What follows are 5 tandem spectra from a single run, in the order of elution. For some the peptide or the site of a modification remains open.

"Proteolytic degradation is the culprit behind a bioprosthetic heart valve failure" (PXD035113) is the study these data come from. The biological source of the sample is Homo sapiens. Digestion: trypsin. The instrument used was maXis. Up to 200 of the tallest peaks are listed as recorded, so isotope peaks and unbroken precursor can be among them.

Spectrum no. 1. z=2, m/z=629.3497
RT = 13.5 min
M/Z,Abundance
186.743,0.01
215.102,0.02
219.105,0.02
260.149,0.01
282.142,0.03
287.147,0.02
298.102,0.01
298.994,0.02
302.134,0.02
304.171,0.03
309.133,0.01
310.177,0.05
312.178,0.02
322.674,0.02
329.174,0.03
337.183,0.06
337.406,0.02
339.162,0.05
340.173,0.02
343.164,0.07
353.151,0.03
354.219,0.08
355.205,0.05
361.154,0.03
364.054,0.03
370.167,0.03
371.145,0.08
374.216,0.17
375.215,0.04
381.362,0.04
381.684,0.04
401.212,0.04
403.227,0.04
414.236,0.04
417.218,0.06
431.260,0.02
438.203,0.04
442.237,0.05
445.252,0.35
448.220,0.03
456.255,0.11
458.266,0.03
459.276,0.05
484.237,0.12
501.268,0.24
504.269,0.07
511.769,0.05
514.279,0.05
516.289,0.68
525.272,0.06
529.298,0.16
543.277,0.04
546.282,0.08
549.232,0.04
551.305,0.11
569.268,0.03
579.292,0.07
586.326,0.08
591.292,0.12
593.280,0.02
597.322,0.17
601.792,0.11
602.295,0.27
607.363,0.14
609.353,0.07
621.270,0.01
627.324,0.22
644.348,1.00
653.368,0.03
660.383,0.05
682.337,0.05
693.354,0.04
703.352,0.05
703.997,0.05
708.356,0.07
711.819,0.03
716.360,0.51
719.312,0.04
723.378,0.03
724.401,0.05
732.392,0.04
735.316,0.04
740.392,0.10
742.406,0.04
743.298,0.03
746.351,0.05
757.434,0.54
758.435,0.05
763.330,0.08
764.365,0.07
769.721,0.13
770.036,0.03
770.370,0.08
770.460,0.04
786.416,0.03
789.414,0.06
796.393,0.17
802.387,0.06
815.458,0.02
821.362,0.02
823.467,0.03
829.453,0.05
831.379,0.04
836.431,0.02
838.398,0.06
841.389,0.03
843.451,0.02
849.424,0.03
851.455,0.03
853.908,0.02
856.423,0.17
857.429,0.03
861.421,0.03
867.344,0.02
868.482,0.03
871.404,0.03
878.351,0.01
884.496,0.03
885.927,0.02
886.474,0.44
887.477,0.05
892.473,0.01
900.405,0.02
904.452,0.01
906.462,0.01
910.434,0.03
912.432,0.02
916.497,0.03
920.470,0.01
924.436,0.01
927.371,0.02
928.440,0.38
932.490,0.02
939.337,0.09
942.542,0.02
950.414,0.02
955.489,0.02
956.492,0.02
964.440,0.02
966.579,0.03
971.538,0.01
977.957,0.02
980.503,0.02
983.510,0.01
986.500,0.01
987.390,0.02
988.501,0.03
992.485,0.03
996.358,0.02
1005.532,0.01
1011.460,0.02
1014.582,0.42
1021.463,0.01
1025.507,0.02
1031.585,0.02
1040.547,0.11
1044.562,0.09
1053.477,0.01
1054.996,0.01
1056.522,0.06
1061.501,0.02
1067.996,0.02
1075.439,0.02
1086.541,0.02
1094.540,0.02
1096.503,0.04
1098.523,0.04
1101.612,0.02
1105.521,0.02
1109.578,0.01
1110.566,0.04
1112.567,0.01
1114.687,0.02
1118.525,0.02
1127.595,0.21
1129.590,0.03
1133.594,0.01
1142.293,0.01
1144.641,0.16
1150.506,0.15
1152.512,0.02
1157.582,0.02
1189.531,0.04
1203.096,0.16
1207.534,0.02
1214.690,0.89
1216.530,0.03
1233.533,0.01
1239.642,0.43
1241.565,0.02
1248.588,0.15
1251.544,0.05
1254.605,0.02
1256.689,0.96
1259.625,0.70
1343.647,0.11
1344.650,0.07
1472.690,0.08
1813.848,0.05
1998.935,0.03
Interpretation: LSK(+43.01)ELQAAQAR
Est. probability: 85%
Other candidates: (+43.01)-LSKELQAAQAR - 5%
Chemical formula: C52H92N18O18
Stretches of unproven order: L1-S2, Q9-R11
Assignments under the best match: 322.67 y6^2; 374.22 y3; 414.24 int K(+43.01)EL; 445.25 y4; 484.24 b4-17; 501.27 b4; 516.29 y5; 529.30 y9^2; 597.32 b5-17; 627.32 y6-17; 644.35 y6; 724.40 b6-18; 742.41 b6; 757.43 y7; 758.44 y7 13C; 886.47 y8; 887.48 y8 13C; 1040.55 y9-17

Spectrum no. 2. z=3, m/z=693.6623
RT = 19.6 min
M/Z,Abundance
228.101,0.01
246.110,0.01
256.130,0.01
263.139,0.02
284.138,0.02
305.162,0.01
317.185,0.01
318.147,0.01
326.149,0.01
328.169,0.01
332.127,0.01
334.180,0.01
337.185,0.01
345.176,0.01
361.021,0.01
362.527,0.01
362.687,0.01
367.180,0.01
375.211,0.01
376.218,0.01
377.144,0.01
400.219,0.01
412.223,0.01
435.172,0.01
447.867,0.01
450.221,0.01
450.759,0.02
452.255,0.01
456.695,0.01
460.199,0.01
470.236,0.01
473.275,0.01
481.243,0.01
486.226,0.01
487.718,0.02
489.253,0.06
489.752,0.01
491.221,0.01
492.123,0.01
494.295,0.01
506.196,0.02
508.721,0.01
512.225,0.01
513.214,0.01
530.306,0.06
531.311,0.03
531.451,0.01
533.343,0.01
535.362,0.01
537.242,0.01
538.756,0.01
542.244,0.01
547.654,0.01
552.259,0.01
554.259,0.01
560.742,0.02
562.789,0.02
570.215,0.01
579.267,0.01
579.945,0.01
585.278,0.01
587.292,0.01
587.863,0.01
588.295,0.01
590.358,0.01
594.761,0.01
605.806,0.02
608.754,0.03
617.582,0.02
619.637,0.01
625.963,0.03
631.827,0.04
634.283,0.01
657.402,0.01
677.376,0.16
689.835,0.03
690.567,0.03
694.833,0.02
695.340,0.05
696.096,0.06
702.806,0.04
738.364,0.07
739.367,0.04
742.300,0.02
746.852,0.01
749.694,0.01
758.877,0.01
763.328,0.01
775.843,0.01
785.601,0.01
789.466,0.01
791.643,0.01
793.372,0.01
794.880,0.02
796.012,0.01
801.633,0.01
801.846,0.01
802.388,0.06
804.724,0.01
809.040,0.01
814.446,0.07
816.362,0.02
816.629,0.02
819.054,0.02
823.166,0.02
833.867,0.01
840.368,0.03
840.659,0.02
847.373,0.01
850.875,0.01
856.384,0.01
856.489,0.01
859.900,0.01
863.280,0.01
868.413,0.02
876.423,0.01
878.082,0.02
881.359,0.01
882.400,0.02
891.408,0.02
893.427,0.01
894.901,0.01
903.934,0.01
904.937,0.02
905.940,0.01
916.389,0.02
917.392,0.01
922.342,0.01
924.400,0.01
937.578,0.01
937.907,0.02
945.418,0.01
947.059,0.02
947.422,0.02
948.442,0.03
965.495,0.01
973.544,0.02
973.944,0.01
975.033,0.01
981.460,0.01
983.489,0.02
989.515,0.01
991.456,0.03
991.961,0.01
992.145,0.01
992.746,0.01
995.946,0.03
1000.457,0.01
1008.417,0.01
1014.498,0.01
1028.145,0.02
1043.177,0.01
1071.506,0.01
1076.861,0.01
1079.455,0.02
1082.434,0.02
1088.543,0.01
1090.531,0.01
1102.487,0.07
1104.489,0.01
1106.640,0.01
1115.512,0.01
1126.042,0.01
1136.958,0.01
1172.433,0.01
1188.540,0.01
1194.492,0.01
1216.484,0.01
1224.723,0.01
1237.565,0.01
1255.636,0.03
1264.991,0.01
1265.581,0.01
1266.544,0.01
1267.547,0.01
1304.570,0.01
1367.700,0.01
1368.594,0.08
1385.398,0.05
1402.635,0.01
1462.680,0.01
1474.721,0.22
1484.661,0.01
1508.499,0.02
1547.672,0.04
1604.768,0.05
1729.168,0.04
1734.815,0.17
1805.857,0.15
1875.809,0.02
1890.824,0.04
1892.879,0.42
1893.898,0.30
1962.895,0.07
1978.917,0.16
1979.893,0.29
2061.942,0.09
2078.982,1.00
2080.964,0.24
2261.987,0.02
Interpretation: VSSAMEPDREYHFGQAVR
Est. probability: 99%
Other candidates: none in contention
Chemical formula: C89H135N27O29S
Stretches of unproven order: P7-D8, R9-E10, Y11-H12, G14-R18
Assignments: 228.10 int SSA-18; 246.11 int SSA; 256.13 b3-18; 317.19 a4; 332.13 int AME; 345.18 b4; 489.25 y8^2; 489.75 y8^2 13C; 530.31 y5; 531.31 y5 13C; 631.83 y10^2; 677.38 y6; 802.39 y13^2; 981.46 y17-18^2; 1088.54 y9-18; 1102.49 b10; 1474.72 y12; 1734.82 y14; 1805.86 y15; 1892.88 y16; 1893.90 y16 13C; 1962.90 y17-17; 1979.89 y17; 2078.98 p

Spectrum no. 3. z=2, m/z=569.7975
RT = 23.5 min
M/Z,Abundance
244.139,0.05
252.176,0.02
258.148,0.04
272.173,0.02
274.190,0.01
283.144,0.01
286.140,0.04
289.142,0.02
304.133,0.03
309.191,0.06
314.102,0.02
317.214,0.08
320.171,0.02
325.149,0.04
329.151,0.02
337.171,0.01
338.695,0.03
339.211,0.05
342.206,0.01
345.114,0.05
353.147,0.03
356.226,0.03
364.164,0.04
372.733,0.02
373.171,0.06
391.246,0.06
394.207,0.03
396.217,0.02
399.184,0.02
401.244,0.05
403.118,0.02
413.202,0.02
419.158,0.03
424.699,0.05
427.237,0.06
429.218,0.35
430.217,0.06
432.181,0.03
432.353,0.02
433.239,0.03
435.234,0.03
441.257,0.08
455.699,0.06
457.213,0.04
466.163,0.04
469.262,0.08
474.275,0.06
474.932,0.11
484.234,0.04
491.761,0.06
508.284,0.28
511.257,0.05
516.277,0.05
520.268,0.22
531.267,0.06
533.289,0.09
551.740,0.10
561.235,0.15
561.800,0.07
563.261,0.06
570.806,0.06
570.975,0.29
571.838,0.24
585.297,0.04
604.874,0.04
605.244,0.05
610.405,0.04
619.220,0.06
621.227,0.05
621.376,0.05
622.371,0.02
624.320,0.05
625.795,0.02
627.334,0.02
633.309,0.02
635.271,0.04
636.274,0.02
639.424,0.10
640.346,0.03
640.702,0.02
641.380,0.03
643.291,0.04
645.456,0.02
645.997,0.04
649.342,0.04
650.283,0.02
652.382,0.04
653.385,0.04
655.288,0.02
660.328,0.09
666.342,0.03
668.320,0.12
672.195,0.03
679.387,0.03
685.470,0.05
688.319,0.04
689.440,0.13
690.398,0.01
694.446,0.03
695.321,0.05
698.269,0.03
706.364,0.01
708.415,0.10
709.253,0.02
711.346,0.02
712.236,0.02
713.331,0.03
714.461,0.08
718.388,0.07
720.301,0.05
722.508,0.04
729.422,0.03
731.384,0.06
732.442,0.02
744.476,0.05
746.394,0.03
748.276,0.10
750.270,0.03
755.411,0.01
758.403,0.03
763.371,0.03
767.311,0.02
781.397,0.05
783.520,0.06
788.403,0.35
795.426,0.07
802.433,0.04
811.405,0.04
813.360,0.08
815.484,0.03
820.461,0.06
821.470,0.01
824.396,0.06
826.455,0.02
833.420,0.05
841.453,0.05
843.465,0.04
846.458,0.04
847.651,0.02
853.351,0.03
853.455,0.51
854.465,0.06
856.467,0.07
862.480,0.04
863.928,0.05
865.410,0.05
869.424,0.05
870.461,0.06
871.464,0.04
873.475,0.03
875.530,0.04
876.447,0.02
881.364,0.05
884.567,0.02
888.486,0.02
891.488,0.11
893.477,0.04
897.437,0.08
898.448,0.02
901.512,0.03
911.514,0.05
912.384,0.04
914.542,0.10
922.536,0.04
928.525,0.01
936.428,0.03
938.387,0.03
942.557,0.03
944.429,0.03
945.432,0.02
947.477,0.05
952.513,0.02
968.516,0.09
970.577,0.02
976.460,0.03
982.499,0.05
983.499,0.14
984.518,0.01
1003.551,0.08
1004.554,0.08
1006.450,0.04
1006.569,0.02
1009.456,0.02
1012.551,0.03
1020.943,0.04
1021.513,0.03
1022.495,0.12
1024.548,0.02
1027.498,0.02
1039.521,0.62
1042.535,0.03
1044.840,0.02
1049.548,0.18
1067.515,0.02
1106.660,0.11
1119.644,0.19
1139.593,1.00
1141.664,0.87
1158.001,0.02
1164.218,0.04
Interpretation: VGEYS(-18.01)LYIGR
Est. probability: 80%
Other candidates: none in contention
Assignments: 258.15 a3; 286.14 b3; 427.24 y7^2; 491.76 y8^2; 508.28 y4; 511.26 y9-18^2; 520.27 y9^2; 621.38 y5; 690.40 y6; 853.46 y7; 854.47 y7 13C; 982.50 y8; 1021.51 y9-18; 1022.50 y9-17; 1039.52 y9

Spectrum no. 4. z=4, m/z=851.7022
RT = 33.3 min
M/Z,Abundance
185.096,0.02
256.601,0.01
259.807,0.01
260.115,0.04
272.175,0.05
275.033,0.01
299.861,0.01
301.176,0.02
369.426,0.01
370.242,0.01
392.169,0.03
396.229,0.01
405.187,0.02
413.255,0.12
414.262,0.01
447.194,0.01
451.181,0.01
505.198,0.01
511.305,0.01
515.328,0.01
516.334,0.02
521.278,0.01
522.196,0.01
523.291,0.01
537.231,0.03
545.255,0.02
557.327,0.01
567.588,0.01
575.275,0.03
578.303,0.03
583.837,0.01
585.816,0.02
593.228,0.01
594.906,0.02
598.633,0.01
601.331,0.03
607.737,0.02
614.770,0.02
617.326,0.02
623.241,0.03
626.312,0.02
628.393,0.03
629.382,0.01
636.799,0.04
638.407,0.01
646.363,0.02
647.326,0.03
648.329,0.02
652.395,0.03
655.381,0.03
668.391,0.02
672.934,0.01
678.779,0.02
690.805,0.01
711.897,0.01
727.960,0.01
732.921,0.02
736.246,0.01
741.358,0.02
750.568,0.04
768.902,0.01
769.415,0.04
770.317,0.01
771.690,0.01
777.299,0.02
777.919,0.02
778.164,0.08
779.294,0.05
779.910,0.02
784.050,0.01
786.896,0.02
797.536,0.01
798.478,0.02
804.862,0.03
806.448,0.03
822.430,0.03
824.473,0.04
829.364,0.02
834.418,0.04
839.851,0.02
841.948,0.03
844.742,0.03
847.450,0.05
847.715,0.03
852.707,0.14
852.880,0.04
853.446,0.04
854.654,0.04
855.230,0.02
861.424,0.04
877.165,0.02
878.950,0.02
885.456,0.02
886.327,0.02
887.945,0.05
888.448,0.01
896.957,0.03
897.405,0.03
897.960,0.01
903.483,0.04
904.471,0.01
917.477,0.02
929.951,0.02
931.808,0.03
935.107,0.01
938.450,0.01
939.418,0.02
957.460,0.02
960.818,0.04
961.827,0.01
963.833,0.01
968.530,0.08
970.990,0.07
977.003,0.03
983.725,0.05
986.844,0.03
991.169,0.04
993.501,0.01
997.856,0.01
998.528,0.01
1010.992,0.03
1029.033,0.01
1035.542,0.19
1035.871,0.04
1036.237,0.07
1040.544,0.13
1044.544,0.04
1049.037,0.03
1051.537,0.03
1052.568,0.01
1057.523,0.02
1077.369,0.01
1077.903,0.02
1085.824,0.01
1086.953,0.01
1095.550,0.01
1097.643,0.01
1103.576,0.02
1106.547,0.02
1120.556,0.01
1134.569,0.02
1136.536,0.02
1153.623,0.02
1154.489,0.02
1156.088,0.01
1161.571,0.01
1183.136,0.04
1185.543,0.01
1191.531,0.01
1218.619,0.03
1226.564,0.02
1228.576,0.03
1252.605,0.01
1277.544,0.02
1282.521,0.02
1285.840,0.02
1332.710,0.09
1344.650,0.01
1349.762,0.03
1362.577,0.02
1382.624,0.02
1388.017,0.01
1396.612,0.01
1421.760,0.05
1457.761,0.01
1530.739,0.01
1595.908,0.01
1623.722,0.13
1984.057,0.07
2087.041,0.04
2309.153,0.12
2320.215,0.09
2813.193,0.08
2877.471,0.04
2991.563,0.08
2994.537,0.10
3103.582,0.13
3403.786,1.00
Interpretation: WLILEK(+57.02)QKPDGVFQEDAPVIHQEMIGGLR
Est. probability: 25%
Other candidates: WLILEKQKPD(+57.02)GVFQEDAPVIHQEMIGGLR - 10%
Assignments under the best match: 272.18 a2; 413.26 b3; 414.26 b3 13C; 515.33 y5; 646.36 y6; 647.33 y17^3; 655.38 b5; 732.92 b12^2; 806.45 b13^2; 847.45 p-17^4; 885.46 y8-18; 887.95 y16-18^2; 888.45 y16-18^2 13C; 896.96 y16^2; 903.48 y8; 963.83 b24^3; 997.86 y26^3; 1035.54 y27^3; 1035.87 y27^3 13C; 1040.54 y9; 1153.62 y10; 1218.62 y22^2; 1332.71 y12-17; 1349.76 y12; 1984.06 b16; 2991.56 y26; 3403.79 p

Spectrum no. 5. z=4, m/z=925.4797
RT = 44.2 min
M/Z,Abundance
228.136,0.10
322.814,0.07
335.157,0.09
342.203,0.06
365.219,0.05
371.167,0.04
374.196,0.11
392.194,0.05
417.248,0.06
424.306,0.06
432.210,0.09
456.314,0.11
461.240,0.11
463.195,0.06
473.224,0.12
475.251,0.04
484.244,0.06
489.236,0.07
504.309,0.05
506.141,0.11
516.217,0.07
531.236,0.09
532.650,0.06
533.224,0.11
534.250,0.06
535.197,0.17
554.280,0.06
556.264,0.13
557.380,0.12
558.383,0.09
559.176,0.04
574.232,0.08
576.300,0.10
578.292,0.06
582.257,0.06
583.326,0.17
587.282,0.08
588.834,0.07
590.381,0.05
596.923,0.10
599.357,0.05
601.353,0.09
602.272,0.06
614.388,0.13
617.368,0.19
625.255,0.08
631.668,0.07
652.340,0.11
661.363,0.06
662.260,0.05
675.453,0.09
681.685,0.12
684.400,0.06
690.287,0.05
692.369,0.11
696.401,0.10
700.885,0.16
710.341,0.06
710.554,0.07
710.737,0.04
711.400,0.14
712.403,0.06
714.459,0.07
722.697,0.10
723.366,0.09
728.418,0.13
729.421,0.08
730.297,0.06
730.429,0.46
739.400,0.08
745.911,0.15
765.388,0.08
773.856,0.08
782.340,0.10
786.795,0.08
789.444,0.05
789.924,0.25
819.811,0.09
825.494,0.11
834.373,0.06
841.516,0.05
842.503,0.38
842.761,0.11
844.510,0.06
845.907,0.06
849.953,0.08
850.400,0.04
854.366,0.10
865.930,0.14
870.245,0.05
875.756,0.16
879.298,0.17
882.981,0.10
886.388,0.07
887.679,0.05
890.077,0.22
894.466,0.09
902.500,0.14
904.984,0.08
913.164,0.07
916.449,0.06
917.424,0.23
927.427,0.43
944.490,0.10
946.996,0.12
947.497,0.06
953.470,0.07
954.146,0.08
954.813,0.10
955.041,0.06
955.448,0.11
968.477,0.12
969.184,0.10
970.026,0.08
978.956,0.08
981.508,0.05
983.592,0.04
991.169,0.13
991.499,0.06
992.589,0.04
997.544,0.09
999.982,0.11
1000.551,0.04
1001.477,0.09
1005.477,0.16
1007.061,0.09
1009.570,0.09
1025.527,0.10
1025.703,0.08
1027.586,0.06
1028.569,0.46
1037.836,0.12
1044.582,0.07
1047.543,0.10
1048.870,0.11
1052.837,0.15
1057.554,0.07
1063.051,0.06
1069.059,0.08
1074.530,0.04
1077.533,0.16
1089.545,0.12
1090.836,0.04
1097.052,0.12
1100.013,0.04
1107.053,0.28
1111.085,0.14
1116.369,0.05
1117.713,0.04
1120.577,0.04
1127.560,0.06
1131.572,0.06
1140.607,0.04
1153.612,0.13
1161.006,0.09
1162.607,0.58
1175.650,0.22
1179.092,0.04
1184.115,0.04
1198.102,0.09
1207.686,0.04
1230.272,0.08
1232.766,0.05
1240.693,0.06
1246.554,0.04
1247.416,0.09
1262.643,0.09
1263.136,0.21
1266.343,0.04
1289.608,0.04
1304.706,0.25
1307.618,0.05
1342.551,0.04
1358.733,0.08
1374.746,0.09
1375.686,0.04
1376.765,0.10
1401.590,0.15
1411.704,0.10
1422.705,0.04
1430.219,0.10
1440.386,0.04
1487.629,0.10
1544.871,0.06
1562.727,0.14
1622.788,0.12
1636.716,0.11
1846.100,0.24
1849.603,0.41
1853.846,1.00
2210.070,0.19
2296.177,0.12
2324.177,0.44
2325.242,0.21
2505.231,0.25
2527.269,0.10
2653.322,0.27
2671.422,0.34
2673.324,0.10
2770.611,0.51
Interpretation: VIEKFPAPVHIC(+57.02)VSWESSSGIAEFWIN(+0.98)GTPLVK
Est. probability: 60%
Other candidates: none in contention
Assignments: 342.20 b3; 365.22 int PAPV; 456.31 y4; 461.24 int IAEF; 463.20 int EFW; 599.36 b5-18; 614.39 y6; 617.37 b5; 631.67 b16^3; 696.40 b6-18; 711.40 y7-18; 712.40 y7-18 13C; 745.91 b13^2; 789.44 b14^2; 842.50 y8; 947.00 b16^2; 947.50 b16^2 13C; 968.48 y18^2; 981.51 b17-18^2; 1025.53 b18-17^2; 1028.57 y9; 1077.53 b19^2; 1097.05 b20-18^2; 1162.61 b21^2; 1175.65 y10; 1198.10 b22^2; 1262.64 b23^2; 1263.14 b23^2 13C; 1304.71 y11; 1374.75 b12-17; 2296.18 a21; 2324.18 b21; 2653.32 b24-18